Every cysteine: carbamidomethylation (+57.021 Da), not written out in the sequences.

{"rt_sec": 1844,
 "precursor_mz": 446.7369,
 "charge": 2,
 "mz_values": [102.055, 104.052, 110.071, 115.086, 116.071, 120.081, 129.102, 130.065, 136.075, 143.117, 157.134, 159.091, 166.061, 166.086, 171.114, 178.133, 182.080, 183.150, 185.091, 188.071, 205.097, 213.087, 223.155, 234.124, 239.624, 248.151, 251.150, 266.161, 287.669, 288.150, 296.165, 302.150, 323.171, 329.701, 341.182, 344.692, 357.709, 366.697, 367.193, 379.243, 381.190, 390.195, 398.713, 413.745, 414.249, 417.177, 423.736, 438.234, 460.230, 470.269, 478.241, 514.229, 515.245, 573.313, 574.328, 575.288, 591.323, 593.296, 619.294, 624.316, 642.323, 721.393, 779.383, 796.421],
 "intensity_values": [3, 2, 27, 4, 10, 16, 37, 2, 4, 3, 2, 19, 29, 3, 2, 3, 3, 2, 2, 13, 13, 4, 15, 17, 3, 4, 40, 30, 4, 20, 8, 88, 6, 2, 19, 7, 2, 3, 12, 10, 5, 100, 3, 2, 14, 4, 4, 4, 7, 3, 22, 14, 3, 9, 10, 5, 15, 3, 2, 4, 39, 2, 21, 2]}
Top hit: IHKPDPW
Confidence: near certain
Modified residues: none; Elemental formula: C43H61N11O10; Monoisotopic mass: 891.4603 Da; Precursor mass error: -1.2 ppm; Intensity explained: 66%; Protein: Peroxisomal bifunctional enzyme (EHHADH, Q08426); Position in protein: 589-595; Taxon: Homo sapiens
Peaks accounted for: imm H at 110.071 | imm W at 159.091 | internal-PD-CO at 185.091 | y1 at 205.097 | internal-PD at 213.087 | a2 at 223.155 | b2 at 251.150 | internal-HK at 266.161 | b5++ at 296.165 | y2 at 302.150 | internal-KPD at 341.182 | b6++ at 344.692 | b3 at 379.243 | y6-H2O++ at 381.190 | y6++ at 390.195 | y3 at 417.177 | internal-KPDP at 438.234 | internal-HKPD at 478.241 | y4 at 514.229 | b5-H2O at 573.313 | b5 at 591.323 | y5-H2O at 624.316 | y5 at 642.323 | y6 at 779.383

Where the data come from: Species: Homo sapiens. MS2 fragmentation method: HCD.